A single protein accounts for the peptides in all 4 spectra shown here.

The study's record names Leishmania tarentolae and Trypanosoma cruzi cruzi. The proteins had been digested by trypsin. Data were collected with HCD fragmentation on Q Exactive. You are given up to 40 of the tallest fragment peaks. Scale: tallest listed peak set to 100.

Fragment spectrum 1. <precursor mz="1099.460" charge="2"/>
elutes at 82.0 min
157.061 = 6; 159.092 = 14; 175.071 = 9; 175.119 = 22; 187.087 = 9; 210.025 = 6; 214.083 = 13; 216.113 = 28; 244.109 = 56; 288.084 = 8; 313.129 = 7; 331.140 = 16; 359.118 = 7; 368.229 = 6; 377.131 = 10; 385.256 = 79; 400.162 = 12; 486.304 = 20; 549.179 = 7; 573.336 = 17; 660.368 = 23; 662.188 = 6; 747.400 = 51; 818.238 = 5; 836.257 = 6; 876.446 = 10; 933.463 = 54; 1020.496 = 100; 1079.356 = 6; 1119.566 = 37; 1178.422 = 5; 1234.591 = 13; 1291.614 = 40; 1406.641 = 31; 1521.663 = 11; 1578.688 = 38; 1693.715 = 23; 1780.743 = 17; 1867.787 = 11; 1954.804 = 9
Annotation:
175.12,y1
385.26,y3
486.30,y4
573.34,y5
660.37,y6
747.40,y7
876.45,y8
933.46,y9
1020.50,y10
1119.57,y11
1234.59,y12
1291.61,y13
1406.64,y14
1521.66,y15
1578.69,y16
1693.72,y17
1780.74,y18
1867.79,y19
1954.80,y20
244.11,b2
331.14,b3
1079.36,b11
1178.42,b12
368.23,y3-NH3
313.13,b3-H2O
400.16,b4-H2O
216.11,a2
157.06,SS-H2O internal
175.07,SS internal
288.08,DGD internal
377.13,SSSD internal
159.09,imm W
Ranked matches: {"GWSSSDGDDGDVSGESSSTPLR": "99%"}

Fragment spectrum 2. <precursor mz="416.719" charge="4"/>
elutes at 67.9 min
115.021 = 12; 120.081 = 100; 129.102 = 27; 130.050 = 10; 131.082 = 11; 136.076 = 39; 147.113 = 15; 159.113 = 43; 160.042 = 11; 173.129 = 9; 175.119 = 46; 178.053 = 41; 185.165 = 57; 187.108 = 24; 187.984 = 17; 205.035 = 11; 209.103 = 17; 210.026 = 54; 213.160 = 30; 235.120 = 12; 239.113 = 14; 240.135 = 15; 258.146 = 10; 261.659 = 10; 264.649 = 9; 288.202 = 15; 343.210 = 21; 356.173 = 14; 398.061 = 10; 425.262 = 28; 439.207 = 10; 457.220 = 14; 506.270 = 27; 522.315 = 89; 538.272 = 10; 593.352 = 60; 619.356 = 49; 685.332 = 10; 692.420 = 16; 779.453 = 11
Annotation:
175.12,y1
288.20,y2
425.26,y3
522.32,y4
261.66,y4++
593.35,y5
692.42,y6
779.45,y7
506.27,y14+++
356.17,b3
457.22,b4
685.33,b6
439.21,b4-H2O
159.11,SV-CO internal
187.11,SV internal
209.10,AH internal
235.12,PH internal
239.11,HT internal
240.14,ASV-H2O internal
258.15,ASV internal
120.08,imm F
Ranked matches: {"FAHTVEEASVAPHLR": "99%"}

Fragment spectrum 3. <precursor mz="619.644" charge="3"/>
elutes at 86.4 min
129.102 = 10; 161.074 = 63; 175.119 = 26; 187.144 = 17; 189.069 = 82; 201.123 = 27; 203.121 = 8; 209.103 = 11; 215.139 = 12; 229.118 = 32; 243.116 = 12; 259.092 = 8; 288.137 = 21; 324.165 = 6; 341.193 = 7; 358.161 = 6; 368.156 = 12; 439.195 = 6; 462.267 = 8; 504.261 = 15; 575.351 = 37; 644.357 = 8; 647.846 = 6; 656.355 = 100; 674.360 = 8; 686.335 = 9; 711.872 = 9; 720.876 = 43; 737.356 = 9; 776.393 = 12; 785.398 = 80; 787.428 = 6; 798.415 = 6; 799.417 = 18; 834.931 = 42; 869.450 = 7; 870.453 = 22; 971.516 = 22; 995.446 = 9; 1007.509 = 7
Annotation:
175.12,y1
462.27,y4
575.35,y5
787.43,y7
971.52,y9
656.36,y12++
720.88,y13++
785.40,y14++
834.93,y15++
189.07,b2
288.14,b3
647.85,y12-NH3++
711.87,y13-H2O++
776.39,y14-H2O++
161.07,a2
201.12,LS internal
229.12,VE internal
259.09,EE internal
341.19,PSR internal
358.16,VEE internal
Ranked matches: {"GMVEEPSRPSPDLSSLR": "99%"}
Probable co-eluting peptide: TEHALFEFSR, 2+, precursor 618.80. Ions: b3 368.16, b4 439.20, y6 798.42, y7 869.45

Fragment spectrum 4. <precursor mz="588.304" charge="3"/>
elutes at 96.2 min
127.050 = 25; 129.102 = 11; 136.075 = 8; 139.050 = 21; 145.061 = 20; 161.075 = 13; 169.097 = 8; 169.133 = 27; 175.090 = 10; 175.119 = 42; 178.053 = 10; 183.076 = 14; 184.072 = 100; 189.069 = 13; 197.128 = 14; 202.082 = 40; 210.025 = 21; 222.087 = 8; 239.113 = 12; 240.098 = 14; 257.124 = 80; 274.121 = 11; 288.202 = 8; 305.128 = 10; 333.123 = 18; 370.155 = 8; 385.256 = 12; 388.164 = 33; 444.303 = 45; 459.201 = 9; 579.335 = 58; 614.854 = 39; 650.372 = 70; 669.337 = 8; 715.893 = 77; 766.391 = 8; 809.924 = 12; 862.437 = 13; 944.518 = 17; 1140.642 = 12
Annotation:
175.12,y1
288.20,y2
444.30,y3
579.34,y10++
614.85,y11++
650.37,y12++
715.89,y13++
809.92,y15++
145.06,b2
202.08,b3
333.12,b4
944.52,y8-NH3
1140.64,y10-NH3
127.05,b2-H2O
184.07,b3-H2O
305.13,a4
161.08,GM-CO internal
169.10,AP internal
169.13,PV-CO internal
189.07,GM internal
197.13,PV internal
274.12,MAA internal
Ranked matches: {"GSGMMAAPVTTSLDRIR": "99%"}

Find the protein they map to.
Uncharacterized protein (LtaPh_3510000, A0A640KYG1, Leishmania tarentolae).

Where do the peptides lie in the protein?
GMVEEPSRPSPDLSSLR (48-64), GSGMMAAPVTTSLDRIR (65-81), FAHTVEEASVAPHLR (471-485), GWSSSDGDDGDVSGESSSTPLR (486-507).

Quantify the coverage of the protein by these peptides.
The covered part amounts to 71 of 587 residues (12%).